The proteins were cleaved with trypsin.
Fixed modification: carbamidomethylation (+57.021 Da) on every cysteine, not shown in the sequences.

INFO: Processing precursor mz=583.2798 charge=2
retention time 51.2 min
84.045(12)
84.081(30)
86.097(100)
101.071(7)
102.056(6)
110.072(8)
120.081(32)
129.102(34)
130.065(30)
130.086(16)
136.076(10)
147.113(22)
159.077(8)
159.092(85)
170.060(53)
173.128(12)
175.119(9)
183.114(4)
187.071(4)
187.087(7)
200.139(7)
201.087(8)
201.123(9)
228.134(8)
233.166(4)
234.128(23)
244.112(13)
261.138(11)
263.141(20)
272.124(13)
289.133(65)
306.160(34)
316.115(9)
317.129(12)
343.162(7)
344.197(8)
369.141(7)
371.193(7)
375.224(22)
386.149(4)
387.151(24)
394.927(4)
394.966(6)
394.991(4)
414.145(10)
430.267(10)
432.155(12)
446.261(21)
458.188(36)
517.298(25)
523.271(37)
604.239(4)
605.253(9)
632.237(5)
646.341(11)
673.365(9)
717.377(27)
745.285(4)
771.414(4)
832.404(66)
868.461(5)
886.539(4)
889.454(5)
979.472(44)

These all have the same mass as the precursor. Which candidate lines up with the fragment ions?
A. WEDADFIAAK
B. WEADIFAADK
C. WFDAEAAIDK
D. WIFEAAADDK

Pick C, WFDAEAAIDK.

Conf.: 0.99
Annotated peaks: 147.113 y1, 375.224 y3, 446.261 y4, 517.298 y5, 646.341 y6, 717.377 y7, 832.404 y8, 979.472 y9, 129.102 y1-H2O, 130.086 y1-NH3, 306.160 a2, 159.077 int. DA-CO, 187.071 int. DA, 201.087 int. AE, 272.124 int. AEA, 316.115 int. DAE, 343.162 int. AEAA, 371.193 int. AAID, 387.151 int. DAEA, 84.045 imm. E-H2O, 84.081 imm. K-NH3, 86.097 imm. L/I, 102.056 imm. E, 120.081 imm. F, 159.092 imm. W